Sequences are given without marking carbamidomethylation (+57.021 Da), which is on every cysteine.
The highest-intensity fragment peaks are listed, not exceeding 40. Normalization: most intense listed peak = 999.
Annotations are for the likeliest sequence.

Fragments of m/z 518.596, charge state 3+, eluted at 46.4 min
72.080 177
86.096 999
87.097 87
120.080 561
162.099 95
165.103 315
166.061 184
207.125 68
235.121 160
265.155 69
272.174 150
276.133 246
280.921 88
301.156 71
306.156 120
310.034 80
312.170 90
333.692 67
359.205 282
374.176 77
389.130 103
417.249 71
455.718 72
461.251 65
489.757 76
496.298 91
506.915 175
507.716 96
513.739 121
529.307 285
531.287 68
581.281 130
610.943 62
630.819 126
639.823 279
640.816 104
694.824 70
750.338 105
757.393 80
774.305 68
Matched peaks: 86.096: imm. L/I, 120.080: imm. F, 265.155: y5^2, 272.174: y2, 276.133: b2, 306.156: int PHA, 359.205: y3, 389.130: int TDDG, 455.718: b8^2, 529.307: y5, 581.281: b5, 630.819: y12-H2O^2, 639.823: y12^2
Candidate: FQPHALTDDGISPR
Est. probability: 90%
Lower-ranked matches: none in contention
Molecular formula: C68H104N20O22
Theoretical neutral mass: 1552.7634 Da
Cleavages seen: 6 of 13
Species: Haloferax mediterranei
Neutral mass: 1552.766 Da
Residues whose order the peaks leave open: F1-Q2, P3-A5, L6-D8, G10-I11, P13-R14

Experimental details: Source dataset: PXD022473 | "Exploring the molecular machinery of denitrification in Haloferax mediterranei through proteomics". Biological source: Haloferax mediterranei ATCC 33500. Experimental condition: strain: R-4 (ATCC 33500); material: membrane fraction (detergent micelles); genotype: wild type; treatment: anaerobic with 50 mM nitrate (denitrifying); time: 6 days anaerobic incubation; medium: 20% salt water with 0.5% yeast extract; extract: Triton X-100 solubilised membrane proteins; method: reversed-phase peptide LC, positive ESI QTOF, Auto MS/MS. Protein cleavage by trypsin. Dissociation method: CID.